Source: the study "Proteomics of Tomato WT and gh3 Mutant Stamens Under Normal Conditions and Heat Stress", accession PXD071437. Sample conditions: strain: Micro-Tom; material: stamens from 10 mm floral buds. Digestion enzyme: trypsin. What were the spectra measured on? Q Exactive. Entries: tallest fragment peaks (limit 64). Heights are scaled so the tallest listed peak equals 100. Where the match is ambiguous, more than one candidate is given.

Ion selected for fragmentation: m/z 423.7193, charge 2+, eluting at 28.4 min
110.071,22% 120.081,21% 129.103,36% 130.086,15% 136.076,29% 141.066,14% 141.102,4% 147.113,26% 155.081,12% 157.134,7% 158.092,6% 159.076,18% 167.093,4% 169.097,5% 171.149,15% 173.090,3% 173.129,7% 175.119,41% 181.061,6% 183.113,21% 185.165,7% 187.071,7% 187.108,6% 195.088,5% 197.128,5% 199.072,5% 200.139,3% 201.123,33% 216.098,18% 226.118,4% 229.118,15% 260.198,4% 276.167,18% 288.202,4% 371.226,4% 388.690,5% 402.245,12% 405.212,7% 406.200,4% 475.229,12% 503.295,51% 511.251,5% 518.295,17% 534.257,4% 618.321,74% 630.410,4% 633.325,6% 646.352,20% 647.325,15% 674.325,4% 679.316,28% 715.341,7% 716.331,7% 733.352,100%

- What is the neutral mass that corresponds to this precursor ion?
  That works out to 845.424 Da: (m/z − 1.00728) × 2.

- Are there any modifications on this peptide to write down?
  No.

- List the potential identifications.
  * LDDTNIR, probability 99%

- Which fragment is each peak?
  y6 733.352, y5 618.321, y4 503.295, y1 175.119, a2 201.123, int(TN) 216.098, b2 229.118, y3 402.245, y6-H2O 715.341, y1-NH3 158.092, y2 288.202

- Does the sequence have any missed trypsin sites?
  Zero missed sites.

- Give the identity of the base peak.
  The m/z 733.352 peak is y6, meaning the last 6 residues (DDTNIR), charge 1+.